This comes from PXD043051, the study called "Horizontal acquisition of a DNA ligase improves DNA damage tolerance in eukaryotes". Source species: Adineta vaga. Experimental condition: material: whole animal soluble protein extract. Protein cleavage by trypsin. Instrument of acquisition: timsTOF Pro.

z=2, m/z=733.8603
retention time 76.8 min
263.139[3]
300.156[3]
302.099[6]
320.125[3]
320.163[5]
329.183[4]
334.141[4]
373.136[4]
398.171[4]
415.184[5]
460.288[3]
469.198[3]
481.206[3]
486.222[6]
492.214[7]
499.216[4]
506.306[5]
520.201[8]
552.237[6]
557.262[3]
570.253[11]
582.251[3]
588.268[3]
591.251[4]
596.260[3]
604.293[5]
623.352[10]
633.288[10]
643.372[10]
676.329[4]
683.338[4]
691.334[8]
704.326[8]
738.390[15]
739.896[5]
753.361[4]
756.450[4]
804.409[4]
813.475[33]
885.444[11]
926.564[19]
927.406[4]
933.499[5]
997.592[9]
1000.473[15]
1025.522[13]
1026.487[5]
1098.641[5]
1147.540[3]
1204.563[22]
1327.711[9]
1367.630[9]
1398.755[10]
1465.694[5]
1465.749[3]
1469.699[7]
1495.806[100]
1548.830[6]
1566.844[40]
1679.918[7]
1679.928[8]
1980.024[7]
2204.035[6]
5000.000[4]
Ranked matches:
- VYGFDFDYTLAR: 0.90
PTMs: none; Formula: C70H95N15O20; Error: +12.4 ppm; Bond coverage: 7 of 11; Neutral mass: 1465.706 Da; Residues the ladder does not order: F6-D7, T9-R12
Matched peaks:
1204.563 → y10
1000.473 → y8
885.444 → y7
623.352 → y5
1367.630 → y11
320.163 → b3
1147.540 → y9
460.288 → y4
582.251 → b5
263.139 → b2